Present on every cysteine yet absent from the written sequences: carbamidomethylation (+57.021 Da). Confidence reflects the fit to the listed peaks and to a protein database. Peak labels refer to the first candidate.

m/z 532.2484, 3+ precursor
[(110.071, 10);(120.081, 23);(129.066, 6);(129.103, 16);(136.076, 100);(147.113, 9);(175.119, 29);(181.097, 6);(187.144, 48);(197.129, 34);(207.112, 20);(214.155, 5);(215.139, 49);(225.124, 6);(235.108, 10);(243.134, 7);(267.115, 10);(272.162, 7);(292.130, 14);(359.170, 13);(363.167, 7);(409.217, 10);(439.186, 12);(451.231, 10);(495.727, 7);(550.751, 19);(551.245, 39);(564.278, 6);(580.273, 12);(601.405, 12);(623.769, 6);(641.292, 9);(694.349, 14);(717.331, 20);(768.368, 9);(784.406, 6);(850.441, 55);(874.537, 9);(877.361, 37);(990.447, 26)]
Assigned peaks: 175.119 -> y1 +R, 451.231 -> y3 +FE, 580.273 -> y4 +E, 717.331 -> y5 +H, 359.170 -> y5^2, 877.361 -> y6 +C, 439.186 -> y6^2, 990.447 -> y7 +I, 495.727 -> y7^2, 641.292 -> y9^2 +YQ, 243.134 -> b2 +EL, 550.751 -> y8-H2O^2, 551.245 -> y8-NH3^2, 225.124 -> b2-H2O, 215.139 -> a2, 207.112 -> internal AY-CO, 235.108 -> internal AY, 292.130 -> internal YQ, 363.167 -> internal AYQ, 110.071 -> immonium H, 120.081 -> immonium F, 136.076 -> immonium Y
Candidates, best first:
  ELAYQICHEFER (confidence 0.99)
Mods: only the fixed ones; Molecular formula: C70H103N19O22S; Precursor error: -0.8 ppm; Matched intensity: 64%; Bonds covered: 8 of 11; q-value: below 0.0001; Neutral mass: 1593.723 Da
Further peaks fit a co-eluting peptide: TIGVAVDFSR (2+, m/z 532.79): 272.162 -> b3, 409.217 -> y3, 694.349 -> y6, 850.441 -> y8

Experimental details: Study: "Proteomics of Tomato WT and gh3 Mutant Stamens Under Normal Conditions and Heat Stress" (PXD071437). organism=Solanum lycopersicum. Sample conditions: strain: Micro-Tom; material: stamens from 10 mm floral buds. The digest was prepared with trypsin. Instrument of acquisition: Q Exactive.